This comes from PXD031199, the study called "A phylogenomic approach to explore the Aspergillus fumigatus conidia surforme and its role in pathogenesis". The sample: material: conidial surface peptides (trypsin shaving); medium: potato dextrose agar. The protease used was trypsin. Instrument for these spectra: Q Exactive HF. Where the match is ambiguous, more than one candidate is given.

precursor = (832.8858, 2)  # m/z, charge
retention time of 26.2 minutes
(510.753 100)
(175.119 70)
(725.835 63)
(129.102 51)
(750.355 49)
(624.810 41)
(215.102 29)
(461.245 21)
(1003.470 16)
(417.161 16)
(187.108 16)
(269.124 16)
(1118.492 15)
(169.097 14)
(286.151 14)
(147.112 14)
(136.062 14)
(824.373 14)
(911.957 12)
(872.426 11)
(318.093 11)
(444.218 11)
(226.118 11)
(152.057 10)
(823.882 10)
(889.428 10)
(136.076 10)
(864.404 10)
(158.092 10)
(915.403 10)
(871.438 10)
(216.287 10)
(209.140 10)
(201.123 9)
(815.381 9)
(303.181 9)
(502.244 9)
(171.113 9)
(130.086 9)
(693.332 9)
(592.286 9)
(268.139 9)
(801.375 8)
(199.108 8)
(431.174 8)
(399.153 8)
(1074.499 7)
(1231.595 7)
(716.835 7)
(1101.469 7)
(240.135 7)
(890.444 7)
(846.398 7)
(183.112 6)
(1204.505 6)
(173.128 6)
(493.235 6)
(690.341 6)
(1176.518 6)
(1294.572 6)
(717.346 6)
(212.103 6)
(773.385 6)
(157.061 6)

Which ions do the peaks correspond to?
{"175.12": "y1", "303.18": "y2", "461.25": "y4", "592.29": "y5", "693.33": "y6", "750.36": "y7", "510.75": "y9²⁺", "624.81": "y11²⁺", "725.84": "y13²⁺", "215.10": "b2", "417.16": "b4", "158.09": "y1-NH3", "286.15": "y2-NH3", "444.22": "y4-NH3", "889.43": "y8-NH3", "1003.47": "y9-NH3", "502.24": "y9-NH3²⁺", "1118.49": "y10-NH3", "1231.60": "y11-NH3", "716.84": "y13-H2O²⁺", "399.15": "b4-H2O", "187.11": "a2", "823.88": "p-H2O²⁺", "824.37": "p-NH3²⁺", "318.09": "DSD internal", "431.17": "DSDL internal"}

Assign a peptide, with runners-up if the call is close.
VDSDLDNRGTMGTQR
Conf.: 99%

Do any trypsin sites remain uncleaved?
Yes, 1; the enzyme did not cut after R8.